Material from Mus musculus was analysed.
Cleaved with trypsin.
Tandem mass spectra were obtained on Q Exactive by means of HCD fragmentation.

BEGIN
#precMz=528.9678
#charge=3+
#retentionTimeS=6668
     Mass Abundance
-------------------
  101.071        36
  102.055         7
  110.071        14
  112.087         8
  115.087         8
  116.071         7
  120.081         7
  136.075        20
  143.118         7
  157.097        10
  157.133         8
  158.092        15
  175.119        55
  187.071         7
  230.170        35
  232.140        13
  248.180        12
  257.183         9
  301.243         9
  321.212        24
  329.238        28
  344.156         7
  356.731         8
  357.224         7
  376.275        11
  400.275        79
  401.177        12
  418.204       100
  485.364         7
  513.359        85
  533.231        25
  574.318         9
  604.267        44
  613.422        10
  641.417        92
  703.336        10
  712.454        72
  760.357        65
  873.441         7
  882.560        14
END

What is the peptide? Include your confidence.
(tmt)-VALQALGVADGGER
Confidence: 99%

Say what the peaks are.
418.20: y4
641.42: b4
513.36: b3
400.28: b2
712.45: b5
760.36: y8
175.12: y1
604.27: y6
101.07: immonium Q
230.17: cleaved tag
329.24: b1
533.23: y5
158.09: y1-NH3
882.56: b7
401.18: y4-NH3
703.34: y7
157.10: GV internal
613.42: a4
301.24: a1
112.09: immonium R-NH3
873.44: y9
187.07: AD internal
485.36: a3
102.06: immonium E
344.16: y3-NH3

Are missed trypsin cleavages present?
Zero missed sites.

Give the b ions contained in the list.
b1, b2, b3, b4, b5 and b7.

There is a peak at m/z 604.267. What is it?
The ion at m/z 604.267 is y6, corresponding to the last 6 residues (ADGGER), charge 1+.